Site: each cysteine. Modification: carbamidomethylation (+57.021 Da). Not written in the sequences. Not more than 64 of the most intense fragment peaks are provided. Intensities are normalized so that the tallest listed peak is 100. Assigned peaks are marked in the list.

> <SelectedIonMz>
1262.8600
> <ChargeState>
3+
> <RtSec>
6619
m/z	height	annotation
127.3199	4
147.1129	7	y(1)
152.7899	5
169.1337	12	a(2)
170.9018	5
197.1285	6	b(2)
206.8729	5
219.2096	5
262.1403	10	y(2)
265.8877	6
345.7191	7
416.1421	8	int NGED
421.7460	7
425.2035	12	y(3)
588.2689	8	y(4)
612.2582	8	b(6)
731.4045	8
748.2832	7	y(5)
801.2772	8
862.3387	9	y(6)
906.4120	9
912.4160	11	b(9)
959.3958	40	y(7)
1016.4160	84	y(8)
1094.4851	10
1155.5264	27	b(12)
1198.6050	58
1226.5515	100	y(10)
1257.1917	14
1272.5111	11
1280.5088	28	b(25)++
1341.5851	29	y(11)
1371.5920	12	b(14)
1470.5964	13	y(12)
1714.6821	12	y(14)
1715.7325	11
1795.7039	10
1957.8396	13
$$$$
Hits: {"PVNGEDKGDSGVDTQNSEGNADEEDPLGPNCYYDK isolated at M+1": 0.70, "PVNGEDKGDSGVDTQN[Deamidated]SEGNADEEDPLGPNCYYDK": 0.05, "PVNGEDKGDSGVDTQNSEGN[Deamidated]ADEEDPLGPNCYYDK": 0.05}
Organism: Homo sapiens; Measured neutral mass: 3785.558 Da (M+1 peak)

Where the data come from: The specimen is from Homo sapiens. Sample details: strain: HEK293T; material: cells; method: Q Exactive, data-dependent MS/MS. Proteins were cut into peptides with trypsin. The fragments were produced by HCD.